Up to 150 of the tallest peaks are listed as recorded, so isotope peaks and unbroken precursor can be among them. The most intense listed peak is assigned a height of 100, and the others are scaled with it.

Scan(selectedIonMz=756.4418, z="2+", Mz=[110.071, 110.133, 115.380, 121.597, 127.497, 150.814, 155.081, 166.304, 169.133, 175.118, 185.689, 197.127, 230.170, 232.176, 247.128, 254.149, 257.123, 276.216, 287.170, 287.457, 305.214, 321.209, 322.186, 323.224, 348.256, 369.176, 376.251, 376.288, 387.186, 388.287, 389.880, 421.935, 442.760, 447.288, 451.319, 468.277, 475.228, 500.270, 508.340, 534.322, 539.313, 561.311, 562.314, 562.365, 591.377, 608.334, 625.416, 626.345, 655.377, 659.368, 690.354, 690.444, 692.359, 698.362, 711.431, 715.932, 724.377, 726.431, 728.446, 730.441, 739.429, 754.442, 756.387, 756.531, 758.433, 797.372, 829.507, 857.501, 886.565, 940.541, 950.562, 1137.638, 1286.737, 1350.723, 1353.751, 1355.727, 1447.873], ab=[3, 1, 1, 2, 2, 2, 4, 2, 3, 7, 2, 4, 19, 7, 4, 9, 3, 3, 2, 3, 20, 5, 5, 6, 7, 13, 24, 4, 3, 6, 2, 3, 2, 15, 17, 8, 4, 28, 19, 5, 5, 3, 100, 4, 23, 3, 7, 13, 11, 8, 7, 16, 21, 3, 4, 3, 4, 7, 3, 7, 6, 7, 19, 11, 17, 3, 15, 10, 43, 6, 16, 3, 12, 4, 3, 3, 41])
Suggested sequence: [TMTpro]-AADPVVM[Oxidation]GK[TMTpro], probability 99%
Chemical formula: C54[13C]14H116N12[15N]4O19S
Monoisotopic mass: 1510.8674 Da
Error: +1.1 ppm
Matched intensity: 51%
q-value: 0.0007
Protein's organism: Mus musculus
Precursor neutral mass: 1510.869 Da
Identified fragments: 562.31: b3 | 886.57: y6-CH4SO | 376.25: b1 | 591.38: y3-CH4SO | 305.21: intact tag | 508.34: y2 | 451.32: y1 | 758.43: b5 | 690.44: y4-CH4SO | 950.56: y6 | 829.51: a6 | 447.29: b2 | 655.38: y3 | 857.50: b6 | 659.37: b4 | 754.44: y4 | 348.26: a1 | 730.44: a5 | 940.54: b7-CH4SO | 534.32: a3

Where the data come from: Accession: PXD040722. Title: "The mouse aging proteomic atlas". The sample was sourced from Mus musculus. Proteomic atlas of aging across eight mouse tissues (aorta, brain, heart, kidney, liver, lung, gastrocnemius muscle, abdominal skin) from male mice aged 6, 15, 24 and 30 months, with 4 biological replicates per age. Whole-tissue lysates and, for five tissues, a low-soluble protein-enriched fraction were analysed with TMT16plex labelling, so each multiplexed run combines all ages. Experimental condition: strain: C57BL/6J; genotype: wild type; mixed in run: ages 6, 15, 24 and 30 months. The proteins were cleaved with trypsin. Which instrument? Orbitrap Fusion Lumos.